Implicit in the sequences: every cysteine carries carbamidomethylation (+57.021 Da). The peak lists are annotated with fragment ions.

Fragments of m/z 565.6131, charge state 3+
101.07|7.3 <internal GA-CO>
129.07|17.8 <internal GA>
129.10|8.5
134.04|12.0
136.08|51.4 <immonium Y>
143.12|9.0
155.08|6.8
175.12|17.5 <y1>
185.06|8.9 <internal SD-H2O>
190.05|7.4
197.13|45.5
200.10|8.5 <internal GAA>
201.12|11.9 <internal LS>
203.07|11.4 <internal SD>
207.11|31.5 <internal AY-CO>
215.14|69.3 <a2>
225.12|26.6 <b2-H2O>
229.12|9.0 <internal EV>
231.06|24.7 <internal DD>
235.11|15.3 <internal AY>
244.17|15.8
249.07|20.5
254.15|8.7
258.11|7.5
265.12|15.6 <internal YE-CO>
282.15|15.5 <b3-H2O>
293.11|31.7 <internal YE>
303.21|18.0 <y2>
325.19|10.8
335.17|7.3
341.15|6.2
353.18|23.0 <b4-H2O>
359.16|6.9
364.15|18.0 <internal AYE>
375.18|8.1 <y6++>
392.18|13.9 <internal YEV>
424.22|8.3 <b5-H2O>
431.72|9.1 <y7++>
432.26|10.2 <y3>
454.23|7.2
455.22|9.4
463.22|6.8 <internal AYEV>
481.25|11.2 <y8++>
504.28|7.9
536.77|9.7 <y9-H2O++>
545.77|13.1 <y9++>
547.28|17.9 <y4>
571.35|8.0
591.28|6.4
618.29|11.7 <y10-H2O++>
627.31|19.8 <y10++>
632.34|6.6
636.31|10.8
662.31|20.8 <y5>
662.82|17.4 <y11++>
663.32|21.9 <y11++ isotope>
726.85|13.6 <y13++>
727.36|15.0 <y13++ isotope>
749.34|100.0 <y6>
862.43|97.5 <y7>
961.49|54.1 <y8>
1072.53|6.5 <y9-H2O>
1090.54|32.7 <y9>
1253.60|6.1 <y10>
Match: EIGAAYEVLSDDEKR
Assignment confidence: secure, 99%
Modified residues: none
Calculated mass: 1693.8159 Da
From protein: Uncharacterized protein (KIW84_010786, A0A9D4YN09)
Location: 118-132
Protein's organism: Pisum sativum
Residues the ladder does not order: E1-I2, G3-A4

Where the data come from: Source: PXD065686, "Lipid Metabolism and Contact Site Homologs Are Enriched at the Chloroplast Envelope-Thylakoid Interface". The sample derives from Lathyrus oleraceus. Experimental condition: material: chloroplast membrane fraction; extract: sucrose gradient membrane fraction, in-gel tryptic digest. Proteolysis: trypsin. Instrument = Orbitrap Eclipse.